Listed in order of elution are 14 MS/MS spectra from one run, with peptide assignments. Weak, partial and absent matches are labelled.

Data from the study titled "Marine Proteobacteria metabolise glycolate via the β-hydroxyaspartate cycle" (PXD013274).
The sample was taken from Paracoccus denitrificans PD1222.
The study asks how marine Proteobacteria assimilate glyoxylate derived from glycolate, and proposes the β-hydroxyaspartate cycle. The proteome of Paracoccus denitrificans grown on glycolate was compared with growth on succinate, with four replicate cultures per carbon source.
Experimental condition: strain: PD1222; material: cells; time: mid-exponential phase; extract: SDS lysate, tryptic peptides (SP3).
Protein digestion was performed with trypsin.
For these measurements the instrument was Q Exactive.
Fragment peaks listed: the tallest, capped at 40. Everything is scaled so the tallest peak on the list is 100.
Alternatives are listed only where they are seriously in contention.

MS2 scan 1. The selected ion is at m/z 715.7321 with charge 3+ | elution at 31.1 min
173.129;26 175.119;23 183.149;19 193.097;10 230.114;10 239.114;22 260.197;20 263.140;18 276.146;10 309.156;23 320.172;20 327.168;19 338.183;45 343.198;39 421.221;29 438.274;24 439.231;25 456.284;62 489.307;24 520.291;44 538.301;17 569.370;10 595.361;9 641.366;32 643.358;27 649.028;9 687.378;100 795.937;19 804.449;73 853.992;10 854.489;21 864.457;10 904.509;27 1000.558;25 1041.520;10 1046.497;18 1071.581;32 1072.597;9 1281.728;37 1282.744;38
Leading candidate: TVHTVPTQPIAGQKPGTSGLR
Probability: 0.90
Theoretical neutral mass: 2144.1702 Da
Precursor mass error: +2.0 ppm
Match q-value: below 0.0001
From protein: phosphoglucomutase (alpha-D-glucose-1,6-bisphosphate-dependent) (Pden_4423, A1BAE3)
Protein's organism: Paracoccus denitrificans
Peak assignments: a2 at 173.129, y1 at 175.119, internal TQ at 230.114, internal HT at 239.114, internal PTQ-H2O at 309.156, b3-H2O at 320.172, internal PTQ at 327.168, b3 at 338.183, b4-H2O at 421.221, b4 at 439.231, b5-H2O at 520.291, b5 at 538.301, internal PIAGQK at 595.361, y13^2+ at 641.366, y19^3+ at 649.028, y7 at 687.378, y16-NH3^2+ at 795.937, y16^2+ at 804.449, y17^2+ at 853.992, y17^2+ isotope at 854.489, b8 at 864.457, y18^2+ at 904.509, y10 at 1000.558, y11 at 1071.581, y13 at 1281.728

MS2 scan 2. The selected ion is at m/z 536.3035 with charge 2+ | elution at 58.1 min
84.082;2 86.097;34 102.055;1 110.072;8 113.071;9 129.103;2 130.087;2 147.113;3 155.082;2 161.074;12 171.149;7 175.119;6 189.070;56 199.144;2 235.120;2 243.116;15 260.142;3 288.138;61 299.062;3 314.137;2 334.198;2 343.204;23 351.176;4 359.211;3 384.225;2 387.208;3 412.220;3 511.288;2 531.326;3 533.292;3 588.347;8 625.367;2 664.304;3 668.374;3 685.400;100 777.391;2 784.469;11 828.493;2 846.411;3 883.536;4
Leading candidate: GMVVPGSGLVR
Probability: 0.99
Theoretical neutral mass: 1070.5906 Da
Precursor mass error: +1.7 ppm
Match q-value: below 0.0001
From protein: 3-isopropylmalate dehydratase large subunit (leuC, A1B513)
Protein's organism: Paracoccus denitrificans
Peak assignments: immonium L/I at 86.097, internal PG at 155.082, a2 at 161.074, internal VV-CO at 171.149, y1 at 175.119, b2 at 189.070, internal VV at 199.144, a3 at 260.142, b3 at 288.138, y7-H2O^2+ at 334.198, y7^2+ at 343.204, a4 at 359.211, y8-NH3^2+ at 384.225, b4 at 387.208, internal PGSGL at 412.220, internal PGSGLV at 511.288, y5 at 531.326, y6 at 588.347, y7-NH3 at 668.374, y7 at 685.400, y8 at 784.469, y9 at 883.536

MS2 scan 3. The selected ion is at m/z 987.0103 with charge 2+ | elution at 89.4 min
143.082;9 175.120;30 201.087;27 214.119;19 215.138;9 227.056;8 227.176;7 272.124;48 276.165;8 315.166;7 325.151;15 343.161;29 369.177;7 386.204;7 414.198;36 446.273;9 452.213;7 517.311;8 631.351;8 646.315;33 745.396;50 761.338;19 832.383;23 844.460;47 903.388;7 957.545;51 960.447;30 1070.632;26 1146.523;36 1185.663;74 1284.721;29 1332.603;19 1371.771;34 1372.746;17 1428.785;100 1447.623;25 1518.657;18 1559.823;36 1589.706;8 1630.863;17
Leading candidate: AAAEAMGSVDILVNNAGITR
Probability: 0.99
Theoretical neutral mass: 1972.0048 Da
Precursor mass error: +0.6 ppm
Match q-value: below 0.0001
From protein: 3-oxoacyl-[acyl-carrier-protein] reductase (Pden_1769, A1B2X2)
Protein's organism: Paracoccus denitrificans
Peak assignments: b2 at 143.082, y1 at 175.120, internal AE at 201.087, b3 at 214.119, internal IT at 215.138, internal IL at 227.176, internal AAE at 272.124, y2 at 276.165, a4 at 315.166, b4-H2O at 325.151, b4 at 343.161, a5 at 386.204, b5 at 414.198, y4 at 446.273, y5 at 517.311, y6 at 631.351, y7 at 745.396, y8 at 844.460, b10 at 903.388, y9 at 957.545, y10 at 1070.632, y11 at 1185.663, y12 at 1284.721, y13 at 1371.771, y14 at 1428.785, y15 at 1559.823, y16 at 1630.863

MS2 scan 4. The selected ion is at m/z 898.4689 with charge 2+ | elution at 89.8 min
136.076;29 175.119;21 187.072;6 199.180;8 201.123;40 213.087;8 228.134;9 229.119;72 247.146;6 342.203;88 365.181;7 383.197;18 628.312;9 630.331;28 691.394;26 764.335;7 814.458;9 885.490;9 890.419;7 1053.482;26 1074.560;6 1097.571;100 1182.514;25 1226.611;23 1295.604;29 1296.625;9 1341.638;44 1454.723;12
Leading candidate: DLLLDEPDAALGNGGLGR
Probability: 0.90
Theoretical neutral mass: 1794.9112 Da
Precursor mass error: +6.7 ppm
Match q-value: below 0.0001
From protein: Alpha-1,4 glucan phosphorylase (Pden_4429, A1BAE9)
Protein's organism: Paracoccus denitrificans
Peak assignments: y1 at 175.119, internal DA at 187.072, a2 at 201.123, internal PD at 213.087, internal GGL at 228.134, b2 at 229.119, b3 at 342.203, y7 at 630.331, y9 at 814.458, y10 at 885.490, y12 at 1097.571, y13 at 1226.611, y14 at 1341.638, y15 at 1454.723

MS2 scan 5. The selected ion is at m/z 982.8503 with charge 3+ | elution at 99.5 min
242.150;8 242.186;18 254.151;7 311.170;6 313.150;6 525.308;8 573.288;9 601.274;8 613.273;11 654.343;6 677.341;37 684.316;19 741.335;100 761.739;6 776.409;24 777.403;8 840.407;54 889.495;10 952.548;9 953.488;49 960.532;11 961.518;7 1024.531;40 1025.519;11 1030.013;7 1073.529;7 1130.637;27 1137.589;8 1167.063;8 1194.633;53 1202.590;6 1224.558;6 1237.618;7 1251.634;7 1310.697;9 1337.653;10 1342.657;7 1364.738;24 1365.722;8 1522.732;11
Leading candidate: GELKPGGTIVEGTAGNTGIGLALVGASM(+15.99)GFR
Probability: 0.90
Theoretical neutral mass: 2945.5281 Da
Precursor mass error: +0.3 ppm
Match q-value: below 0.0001
From protein: Pyridoxal-5'-phosphate-dependent enzyme, beta subunit (Pden_3861, A1B8T3)
Protein's organism: Paracoccus denitrificans
Peak assignments: internal GLA at 242.150, internal LK at 242.186, b5-H2O^2+ at 254.151, b7-H2O^2+ at 311.170, internal PGGT at 313.150, b5 at 525.308, y5 at 613.273, y7-CH4SO at 677.341, y6 at 684.316, y7 at 741.335, y8-CH4SO at 776.409, y8 at 840.407, y9-CH4SO at 889.495, b10 at 952.548, y9 at 953.488, y10-CH4SO at 960.532, precursor-CH4SO^3+ at 961.518, y10 at 1024.531, y12-CH4SO at 1130.637, y12 at 1194.633, y27-NH3^2+ at 1251.634, b14 at 1310.697, y14 at 1364.738

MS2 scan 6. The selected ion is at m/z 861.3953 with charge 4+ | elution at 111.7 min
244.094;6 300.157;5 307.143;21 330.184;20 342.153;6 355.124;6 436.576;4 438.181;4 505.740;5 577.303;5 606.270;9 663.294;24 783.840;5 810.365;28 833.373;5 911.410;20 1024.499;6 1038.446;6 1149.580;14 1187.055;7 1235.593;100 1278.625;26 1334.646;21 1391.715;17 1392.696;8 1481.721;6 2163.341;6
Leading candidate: AVEDQGADWVHVDVMDGHFVPNLTFGPAMC(+57.02)K
Probability: 0.90
Theoretical neutral mass: 3441.5581 Da
Precursor mass error: -1.7 ppm
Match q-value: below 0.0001
From protein: Ribulose-phosphate 3-epimerase (rpe, A1B565)
Protein's organism: Paracoccus denitrificans
Peak assignments: internal DQ at 244.094, b3 at 300.157, y2 at 307.143, internal GHF at 342.153, y3 at 438.181, y5 at 606.270, y6 at 663.294, y7 at 810.365, y8 at 911.410, y9 at 1024.499, y11 at 1235.593, y12 at 1334.646, y13 at 1481.721

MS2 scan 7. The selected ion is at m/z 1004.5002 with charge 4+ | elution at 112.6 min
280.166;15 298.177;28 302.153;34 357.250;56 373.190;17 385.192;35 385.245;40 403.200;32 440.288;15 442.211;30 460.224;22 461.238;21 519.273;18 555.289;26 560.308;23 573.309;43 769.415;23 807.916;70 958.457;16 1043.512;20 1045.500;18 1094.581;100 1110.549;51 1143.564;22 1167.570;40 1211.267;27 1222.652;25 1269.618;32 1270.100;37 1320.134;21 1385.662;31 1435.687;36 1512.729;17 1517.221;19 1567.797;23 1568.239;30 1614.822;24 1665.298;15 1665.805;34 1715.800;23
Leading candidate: LSALMGLPVTYVMTHDSIGLGEDGPTHQPVEHLAIC(+57.02)R
Probability: 0.90
Theoretical neutral mass: 4013.9802 Da
Precursor mass error: -2.1 ppm
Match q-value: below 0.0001
From protein: Transketolase (Pden_1275, A1B1I6)
Protein's organism: Paracoccus denitrificans
Peak assignments: internal PVT-H2O at 280.166, internal PVT at 298.177, internal LMG at 302.153, a4 at 357.250, internal ALMG at 373.190, b4 at 385.245, internal SALM at 403.200, internal PVTY at 461.238, y4 at 519.273, b6-H2O at 555.289, internal PVTYV at 560.308, b6 at 573.309, y6 at 769.415, b15^2+ at 807.916, y17^2+ at 958.457, y19^2+ at 1043.512, y9 at 1094.581, y30^3+ at 1110.549, b22^2+ at 1143.564, y10 at 1222.652, y23^2+ at 1269.618, y24^2+ at 1320.134, y25^2+ at 1385.662, b15 at 1614.822, y30^2+ at 1665.298, y30^2+ isotope at 1665.805

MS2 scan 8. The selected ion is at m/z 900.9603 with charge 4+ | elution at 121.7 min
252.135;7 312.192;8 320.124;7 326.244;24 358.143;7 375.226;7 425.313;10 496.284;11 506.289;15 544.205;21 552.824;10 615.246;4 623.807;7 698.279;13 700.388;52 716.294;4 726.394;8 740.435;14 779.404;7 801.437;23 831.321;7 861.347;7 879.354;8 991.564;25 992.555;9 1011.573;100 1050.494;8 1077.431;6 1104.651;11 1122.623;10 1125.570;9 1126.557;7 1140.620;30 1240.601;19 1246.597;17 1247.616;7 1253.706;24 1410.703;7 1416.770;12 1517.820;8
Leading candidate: VILVNSNPATIMTDPEMADATYIEPITPEVVEK
Probability: 0.90
Theoretical neutral mass: 3599.7991 Da
Precursor mass error: +3.6 ppm
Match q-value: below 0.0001
From protein: Carbamoyl phosphate synthase large chain (carB, A1B380)
Protein's organism: Paracoccus denitrificans
Peak assignments: internal PIT at 312.192, b3 at 326.244, internal PEM at 358.143, y3 at 375.226, b4 at 425.313, y9^2+ at 506.289, internal PEMAD at 544.205, internal PEMADA at 615.246, y6 at 700.388, b7 at 740.435, y7 at 801.437, b10-H2O at 991.564, b10-NH3 at 992.555, y9 at 1011.573, b11-H2O at 1104.651, y10-H2O at 1122.623, y10 at 1140.620, b12 at 1253.706, y12 at 1416.770, y13 at 1517.820

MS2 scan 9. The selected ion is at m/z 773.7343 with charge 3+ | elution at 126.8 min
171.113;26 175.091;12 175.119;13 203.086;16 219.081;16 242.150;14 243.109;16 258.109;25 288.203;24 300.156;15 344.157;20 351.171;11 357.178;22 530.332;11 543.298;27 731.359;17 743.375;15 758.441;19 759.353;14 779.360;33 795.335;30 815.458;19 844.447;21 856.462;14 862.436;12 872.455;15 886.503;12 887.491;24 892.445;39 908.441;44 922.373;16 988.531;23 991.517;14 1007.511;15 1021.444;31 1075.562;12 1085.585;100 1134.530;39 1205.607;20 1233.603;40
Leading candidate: AMLQDIAILTGGQVISEDLGM(+15.99)K
Probability: 0.55
Lower-ranked matches: AM(+15.99)LQDIAILTGGQVISEDLGMK (prob. 0.35)
Localization is not certain.
From protein: Chaperonin GroEL (groEL1, A1B877)
Protein's organism: Paracoccus denitrificans
Peak assignments (best match): a2 at 175.091, b2 at 203.086, y3 at 351.171, y7-CH4SO at 731.359, b7 at 743.375, y8-CH4SO at 844.447, b8 at 856.462, y8 at 908.441, y9 at 1007.511

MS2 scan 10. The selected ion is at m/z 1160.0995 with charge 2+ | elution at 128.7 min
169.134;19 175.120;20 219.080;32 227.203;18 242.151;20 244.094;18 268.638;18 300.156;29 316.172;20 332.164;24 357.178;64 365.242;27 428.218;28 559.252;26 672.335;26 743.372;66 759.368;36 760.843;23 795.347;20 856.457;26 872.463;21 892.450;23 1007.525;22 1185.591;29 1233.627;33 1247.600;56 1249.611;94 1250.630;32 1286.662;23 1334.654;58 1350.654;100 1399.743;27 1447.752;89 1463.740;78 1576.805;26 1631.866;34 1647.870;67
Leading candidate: AMLQDIAILTGGQVISEDLGM(+15.99)K
Probability: 0.90
Theoretical neutral mass: 2318.1862 Da
Precursor mass error: -0.7 ppm
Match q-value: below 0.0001
From protein: Chaperonin GroEL (groEL1, A1B877)
Protein's organism: Paracoccus denitrificans
Peak assignments: internal LQ at 242.151, internal QD at 244.094, internal DIA at 300.156, b3 at 316.172, internal LQD at 357.178, b5 at 559.252, b6 at 672.335, b7 at 743.372, y7 at 795.347, b8 at 856.457, y17-NH3^2+ at 872.463, y9 at 1007.525, y12 at 1249.611, y13-CH4SO at 1286.662, y13 at 1350.654, y14-CH4SO at 1399.743, y14 at 1463.740, y15 at 1576.805, y16 at 1647.870

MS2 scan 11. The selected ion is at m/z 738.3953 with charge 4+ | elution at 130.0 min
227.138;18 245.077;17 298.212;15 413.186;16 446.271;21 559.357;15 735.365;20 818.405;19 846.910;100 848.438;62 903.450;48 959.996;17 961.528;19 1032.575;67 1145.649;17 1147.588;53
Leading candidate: YKSLQDIIAILGMDELSEEDKLTVAR
Probability: 0.90
Theoretical neutral mass: 2949.5369 Da
Precursor mass error: +5.1 ppm
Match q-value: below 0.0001
From protein: ATP synthase subunit beta (atpD, A1B8P0)
Protein's organism: Paracoccus denitrificans
Peak assignments: internal DE at 245.077, internal IIA at 298.212, y4 at 446.271, y5 at 559.357, b6 at 735.365, y14^2+ at 818.405, y15^2+ at 846.910, b7 at 848.438, y16^2+ at 903.450, y17^2+ at 959.996, b8 at 961.528, b9 at 1032.575, b10 at 1145.649, y10 at 1147.588

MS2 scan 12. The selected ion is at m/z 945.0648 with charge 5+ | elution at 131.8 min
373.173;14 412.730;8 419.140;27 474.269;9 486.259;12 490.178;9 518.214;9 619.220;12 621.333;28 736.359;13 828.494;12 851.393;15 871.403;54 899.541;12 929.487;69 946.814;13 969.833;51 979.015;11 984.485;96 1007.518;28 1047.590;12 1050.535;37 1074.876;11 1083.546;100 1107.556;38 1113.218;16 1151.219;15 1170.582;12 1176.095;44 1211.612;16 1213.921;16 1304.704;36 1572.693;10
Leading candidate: DSGLFDHVIVSTDDAEIAETALAHGAEVPFPRPVELADDFTPTR
Probability: 0.90
Theoretical neutral mass: 4720.2933 Da
Precursor mass error: -1.2 ppm
Peak assignments: b4 at 373.173, internal STDD at 419.140, y4 at 474.269, y5 at 621.333, y6 at 736.359, y7 at 851.393, b8 at 871.403, y16^2+ at 929.487, y27^3+ at 969.833, y17^2+ at 979.015, b9 at 984.485, y28^3+ at 1007.518, y29^3+ at 1050.535, b10 at 1083.546, y20^2+ at 1107.556, b11 at 1170.582, y21^2+ at 1176.095, y22^2+ at 1211.612, b15 at 1572.693

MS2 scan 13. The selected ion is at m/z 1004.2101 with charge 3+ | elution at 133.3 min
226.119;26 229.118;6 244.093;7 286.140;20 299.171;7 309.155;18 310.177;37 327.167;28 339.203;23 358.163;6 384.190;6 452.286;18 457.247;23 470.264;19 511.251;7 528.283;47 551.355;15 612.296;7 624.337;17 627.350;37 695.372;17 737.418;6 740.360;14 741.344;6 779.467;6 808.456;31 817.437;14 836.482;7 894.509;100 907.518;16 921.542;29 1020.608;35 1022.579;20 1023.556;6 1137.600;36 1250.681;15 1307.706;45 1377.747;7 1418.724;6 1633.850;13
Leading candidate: ALLGDPQLLVLDEPTQGLDQPGIVAFYK
Probability: 0.99
Theoretical neutral mass: 3009.6063 Da
Precursor mass error: +0.7 ppm
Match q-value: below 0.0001
From protein: Zinc import ATP-binding protein ZnuC (znuC, A1B9K8)
Protein's organism: Paracoccus denitrificans
Peak assignments: internal PQ at 226.119, internal LD at 229.118, internal DQ at 244.093, internal LGD at 286.140, internal QGL at 299.171, internal PTQ-H2O at 309.155, y2 at 310.177, internal PTQ at 327.167, internal PQL at 339.203, internal LDE at 358.163, internal PTQG at 384.190, internal PQLL at 452.286, y3 at 457.247, b5 at 470.264, y4-NH3 at 511.251, y4 at 528.283, internal PQLLV at 551.355, internal PTQGLD at 612.296, y5 at 627.350, b7 at 695.372, b8 at 808.456, y15^2+ at 817.437, y8 at 894.509, b9 at 921.542, b10 at 1020.608, y9 at 1022.579, y10 at 1137.600, y11 at 1250.681, y12 at 1307.706, b13 at 1377.747, y13-NH3 at 1418.724, y15 at 1633.850

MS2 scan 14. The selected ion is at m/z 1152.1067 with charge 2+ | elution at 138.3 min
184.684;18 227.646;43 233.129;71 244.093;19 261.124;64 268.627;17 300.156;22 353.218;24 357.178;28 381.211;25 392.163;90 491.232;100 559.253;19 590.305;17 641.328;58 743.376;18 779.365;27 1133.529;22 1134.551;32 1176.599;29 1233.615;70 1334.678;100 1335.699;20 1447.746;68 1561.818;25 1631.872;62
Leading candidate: AMLQDIAILTGGQVISEDLGMK
Probability: 0.90
Theoretical neutral mass: 2302.1913 Da
Precursor mass error: +3.3 ppm
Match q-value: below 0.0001
From protein: Chaperonin GroEL (groEL1, A1B877)
Protein's organism: Paracoccus denitrificans
Peak assignments: internal QD at 244.093, y2-NH3 at 261.124, internal DIA at 300.156, internal LQD at 357.178, b5 at 559.253, b7 at 743.376, y7 at 779.365, y11 at 1176.599, y12 at 1233.615, y13 at 1334.678, y14 at 1447.746, y16 at 1631.872